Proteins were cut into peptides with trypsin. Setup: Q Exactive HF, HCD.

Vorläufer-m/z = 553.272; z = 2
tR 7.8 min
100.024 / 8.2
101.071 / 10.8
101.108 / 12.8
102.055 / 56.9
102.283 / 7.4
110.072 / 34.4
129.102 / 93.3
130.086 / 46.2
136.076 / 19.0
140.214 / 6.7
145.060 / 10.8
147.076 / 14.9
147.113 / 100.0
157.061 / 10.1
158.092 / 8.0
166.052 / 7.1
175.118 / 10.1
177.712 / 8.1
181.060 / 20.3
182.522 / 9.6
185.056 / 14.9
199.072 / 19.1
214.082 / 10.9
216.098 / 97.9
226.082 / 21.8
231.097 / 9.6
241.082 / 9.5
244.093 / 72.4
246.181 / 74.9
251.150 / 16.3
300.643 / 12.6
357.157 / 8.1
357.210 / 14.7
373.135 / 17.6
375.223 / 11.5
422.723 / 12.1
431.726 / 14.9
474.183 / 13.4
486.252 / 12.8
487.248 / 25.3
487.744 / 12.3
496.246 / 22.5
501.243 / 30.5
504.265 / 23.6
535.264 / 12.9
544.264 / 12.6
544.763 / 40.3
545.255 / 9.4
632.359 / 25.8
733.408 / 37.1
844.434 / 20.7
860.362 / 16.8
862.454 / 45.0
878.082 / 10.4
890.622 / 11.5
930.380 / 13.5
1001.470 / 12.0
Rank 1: NEETKEEVK
Posterior probability: 99%
Mods: none
Chemical formula: C45H76N12O20
Calculated monoisotopic mass: 1104.5299 Da
Matched intensity: 70%
Backbone bonds with an ion: 8 of 8
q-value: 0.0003
Neutral mass: 1104.529 Da
Residues whose order the peaks leave open: none
Fragment matches: 147.113 = y1, 246.181 = y2, 375.223 = y3, 504.265 = y4, 632.359 = y5, 733.408 = y6, 862.454 = y7, 431.726 = y7++, 496.246 = y8++, 244.093 = b2, 373.135 = b3, 474.183 = b4, 860.362 = b7, 129.102 = y1-H2O, 130.086 = y1-NH3, 357.210 = y3-H2O, 486.252 = y4-H2O, 844.434 = y7-H2O, 422.723 = y7-H2O++, 226.082 = b2-H2O, 357.157 = b6-H2O++, 216.098 = a2, 544.264 = precursor-H2O++, 544.763 = precursor-NH3++, 231.097 = internal-ET, 101.108 = immonium K, 102.055 = immonium E